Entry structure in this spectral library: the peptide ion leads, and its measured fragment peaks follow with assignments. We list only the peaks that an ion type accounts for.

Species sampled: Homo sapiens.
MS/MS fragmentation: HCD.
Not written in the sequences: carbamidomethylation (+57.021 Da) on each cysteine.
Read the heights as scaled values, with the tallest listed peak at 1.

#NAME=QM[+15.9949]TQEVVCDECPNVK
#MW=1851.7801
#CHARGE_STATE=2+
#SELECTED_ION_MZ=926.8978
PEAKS
101.072 0.142 "a1"
129.102 0.227 "y1-H2O"
130.087 0.077 "y1-NH3"
133.043 0.159 "imm. C(cam)"
147.113 0.135 "y1"
212.103 0.597 "b2-CH4SO"
230.114 0.332 "internal TQ"
246.182 0.137 "y2"
259.075 0.461 "b2-NH3"
260.107 0.072 "internal VC"
276.066 0.088 "internal CD"
276.102 0.266 "b2"
311.172 0.298 "internal PNV"
313.152 0.110 "b3-CH4SO"
343.196 0.077 "y3-NH3"
357.178 0.085 "internal QEV"
359.138 0.305 "b3-H2O"
360.121 0.228 "b3-NH3"
360.224 0.072 "y3"
377.147 0.134 "b3"
405.109 0.211 "internal CDE"
440.257 0.146 "y4-NH3"
457.278 1.000 "y4"
487.198 0.073 "b4-H2O"
488.183 0.206 "b4-NH3"
565.137 0.124 "internal CDEC"
616.244 0.139 "b5-H2O"
617.222 0.311 "b5-NH3"
617.311 0.242 "y5"
715.300 0.084 "b6-H2O"
728.333 0.078 "y6-H2O"
746.352 0.155 "y6"
814.373 0.092 "b7-H2O"
861.382 0.128 "y7"
1021.407 0.378 "y8"
1120.477 0.324 "y9"
1219.559 0.201 "y10"
Certainty: confident, 99%

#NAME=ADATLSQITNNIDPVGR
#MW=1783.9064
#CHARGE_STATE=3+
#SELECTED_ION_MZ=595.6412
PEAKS
101.071 0.061 "imm. Q"
155.082 0.031 "internal AT-H2O"
159.076 0.088 "a2"
169.134 0.065 "internal PV-CO"
173.092 0.037 "internal AT"
175.119 0.109 "y1"
187.071 0.145 "b2"
187.144 0.051 "internal TL-CO"
197.129 0.086 "internal PV"
198.087 0.026 "internal SQ-H2O"
201.123 0.037 "internal LS"
213.087 0.036 "internal DP"
214.633 0.059 "y4 2+"
215.139 0.063 "internal TL"
216.098 0.198 "internal SQ"
229.093 0.031 "internal NN"
232.141 0.060 "y2"
258.109 0.063 "b3"
326.170 0.030 "internal IDP"
329.182 0.054 "internal LSQ"
330.140 0.027 "internal TNN"
331.208 0.041 "y3"
341.146 0.095 "b4-H2O"
359.157 0.033 "b4"
410.250 0.029 "y4-H2O"
411.232 0.046 "y4-NH3"
428.262 1.000 "y4"
454.229 0.057 "b5-H2O"
526.263 0.035 "y5-NH3"
541.260 0.027 "b6-H2O"
543.288 0.306 "y5"
656.373 0.065 "y6"
770.420 0.051 "y7"
867.427 0.031 "y8-NH3"
884.457 0.070 "y8"
968.474 0.027 "y9-NH3"
985.501 0.071 "y9"
Certainty: confident, 99%